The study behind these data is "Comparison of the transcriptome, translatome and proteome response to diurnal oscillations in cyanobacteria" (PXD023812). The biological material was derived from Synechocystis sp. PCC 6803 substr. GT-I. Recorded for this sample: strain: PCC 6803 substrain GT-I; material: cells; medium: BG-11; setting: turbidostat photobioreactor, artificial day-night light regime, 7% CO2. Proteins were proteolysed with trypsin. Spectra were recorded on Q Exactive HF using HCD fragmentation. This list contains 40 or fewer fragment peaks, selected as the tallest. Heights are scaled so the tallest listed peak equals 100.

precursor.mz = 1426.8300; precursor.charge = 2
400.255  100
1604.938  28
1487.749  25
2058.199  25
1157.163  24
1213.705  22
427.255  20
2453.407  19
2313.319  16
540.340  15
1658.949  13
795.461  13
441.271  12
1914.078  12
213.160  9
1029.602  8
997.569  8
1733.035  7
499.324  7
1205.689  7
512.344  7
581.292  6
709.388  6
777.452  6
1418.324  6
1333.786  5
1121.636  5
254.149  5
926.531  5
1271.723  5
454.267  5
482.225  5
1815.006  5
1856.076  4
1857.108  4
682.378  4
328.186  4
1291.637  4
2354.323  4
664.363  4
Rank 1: LVVDLPSAPEVKPGQLLVAGQELVPGVK
Match probability: 90%
Bond coverage: 10 of 27
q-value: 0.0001
From protein: DNA-directed RNA polymerase subunit beta' (rpoC2, P73334)
Residues: 890-917
Protein's organism: Synechocystis sp.
Matched peaks:
ion	m/z
y4	400.255
y5	499.324
y9	926.531
y10	997.569
y16	1604.938
y17	1733.035
y20	2058.199
y20^2	1029.602
y23	2313.319
y23^2	1157.163
y24^2	1213.705
b2	213.160
b4	427.255
b5	540.340
b8	795.461
b18	1856.076
b23	2354.323
b24	2453.407
b8-H2O	777.452
a5	512.344
p-NH3^2	1418.324
int(VPG)	254.149
int(VDL)	328.186
int(PEVK)	454.267
int(PSAPE)	482.225
int(PSAPEV)	581.292